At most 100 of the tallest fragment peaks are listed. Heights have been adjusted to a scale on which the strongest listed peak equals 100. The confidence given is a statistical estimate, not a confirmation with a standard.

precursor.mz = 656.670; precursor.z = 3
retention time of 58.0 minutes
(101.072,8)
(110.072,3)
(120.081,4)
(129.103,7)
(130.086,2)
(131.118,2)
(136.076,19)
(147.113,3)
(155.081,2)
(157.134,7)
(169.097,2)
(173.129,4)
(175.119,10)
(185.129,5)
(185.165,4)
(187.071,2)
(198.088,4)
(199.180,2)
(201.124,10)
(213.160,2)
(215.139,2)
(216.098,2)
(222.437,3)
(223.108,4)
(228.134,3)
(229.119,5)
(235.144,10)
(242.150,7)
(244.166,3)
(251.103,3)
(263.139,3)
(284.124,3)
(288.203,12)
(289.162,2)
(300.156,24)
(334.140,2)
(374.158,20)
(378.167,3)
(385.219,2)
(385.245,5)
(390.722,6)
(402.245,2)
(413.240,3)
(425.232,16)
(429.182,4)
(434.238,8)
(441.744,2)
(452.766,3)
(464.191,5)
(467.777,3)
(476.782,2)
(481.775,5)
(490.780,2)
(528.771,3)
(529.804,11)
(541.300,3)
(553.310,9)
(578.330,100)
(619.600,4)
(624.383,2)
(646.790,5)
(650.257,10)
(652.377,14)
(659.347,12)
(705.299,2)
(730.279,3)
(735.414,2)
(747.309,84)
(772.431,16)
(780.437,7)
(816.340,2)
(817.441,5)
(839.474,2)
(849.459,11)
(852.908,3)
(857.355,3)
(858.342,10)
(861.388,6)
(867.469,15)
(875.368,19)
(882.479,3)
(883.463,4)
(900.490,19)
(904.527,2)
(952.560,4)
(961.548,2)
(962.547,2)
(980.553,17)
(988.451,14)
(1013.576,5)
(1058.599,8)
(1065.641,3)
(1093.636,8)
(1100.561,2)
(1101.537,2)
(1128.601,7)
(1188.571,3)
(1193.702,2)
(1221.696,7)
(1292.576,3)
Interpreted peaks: 175.12 -> y1 | 464.19 -> y3 | 650.26 -> y5 | 747.31 -> y6 | 374.16 -> y6^2+ | 875.37 -> y7 | 988.45 -> y8 | 1101.54 -> y9 | 1188.57 -> y10 | 385.22 -> b3 | 553.31 -> b5 | 652.38 -> b6 | 780.44 -> b7 | 390.72 -> b7^2+ | 867.47 -> b8 | 434.24 -> b8^2+ | 980.55 -> b9 | 490.78 -> b9^2+ | 1093.64 -> b10 | 1221.70 -> b11 | 730.28 -> y6-17 | 857.36 -> y7-18 | 858.34 -> y7-17 | 429.18 -> y7-18^2+ | 849.46 -> b8-18 | 425.23 -> b8-18^2+ | 962.55 -> b9-18 | 481.78 -> b9-18^2+ | 624.38 -> a6 | 839.47 -> a8 | 952.56 -> a9 | 1065.64 -> a10 | 1193.70 -> a11 | 155.08 -> internal PG | 169.10 -> internal PA | 173.13 -> internal SL-28 | 187.07 -> internal GE | 198.09 -> internal QS-18 | 201.12 -> internal SL | 216.10 -> internal QS | 228.13 -> internal VQ | 242.15 -> internal LQ | 284.12 -> internal DPA | 101.07 -> Q immonium
Top candidate: LRDPAVQSLLQPGEC(cam)ER (99%)
PTMs: carbamidomethylation on C15 | Molecular formula: C82H138N26O28S | Calculated mass: 1966.9895 Da | Cleavages seen: 11 of 16 | Species: Homo sapiens | Order taken from the database: L1-D3, P4-A5, G13-E14, C15-E16

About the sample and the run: Organism(s): Homo sapiens. Experimental condition: material: bladder tissue; method: LC-MS/MS, Q Exactive HF. The proteins underwent trypsin digestion. Fragmentation method: HCD.